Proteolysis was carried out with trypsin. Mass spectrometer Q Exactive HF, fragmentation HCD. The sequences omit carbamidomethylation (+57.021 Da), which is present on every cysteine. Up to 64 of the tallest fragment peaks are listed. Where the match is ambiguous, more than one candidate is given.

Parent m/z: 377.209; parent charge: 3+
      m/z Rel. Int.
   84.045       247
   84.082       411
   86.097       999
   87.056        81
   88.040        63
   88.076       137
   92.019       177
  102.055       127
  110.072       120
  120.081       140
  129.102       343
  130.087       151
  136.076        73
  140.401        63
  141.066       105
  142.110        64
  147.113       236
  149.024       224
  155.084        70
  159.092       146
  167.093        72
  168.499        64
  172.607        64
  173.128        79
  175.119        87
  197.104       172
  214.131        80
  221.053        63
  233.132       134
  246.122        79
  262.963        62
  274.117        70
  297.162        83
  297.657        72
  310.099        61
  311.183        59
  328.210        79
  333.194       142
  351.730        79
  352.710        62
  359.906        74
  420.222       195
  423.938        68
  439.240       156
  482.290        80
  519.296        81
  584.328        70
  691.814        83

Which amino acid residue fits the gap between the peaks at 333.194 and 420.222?
The interval measures 87.028 and matches serine (S), residue mass 87.032.

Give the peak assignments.
84.045 Q-NH3 immonium; 84.082 K-NH3 immonium; 129.102 y1-H2O; 130.087 y1-NH3; 147.113 y1; 159.092 W immonium; 197.104 b2-NH3; 214.131 b2; 297.162 b6-H2O++; 297.657 b6-NH3++; 311.183 b3; 333.194 y2; 420.222 y3; 439.240 b4; 519.296 y4

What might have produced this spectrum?
GRPQATVSWK [firm]

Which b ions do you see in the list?
b2, b3 and b4.

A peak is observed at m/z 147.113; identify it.
The peak at m/z 147.113 is the ion y1, which here means the last residue (K), charge 1+.

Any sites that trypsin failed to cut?
Zero.

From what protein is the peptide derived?
Titin (A0A480SN35), residues 20195 to 20204; number of other genes with the same peptide: 18.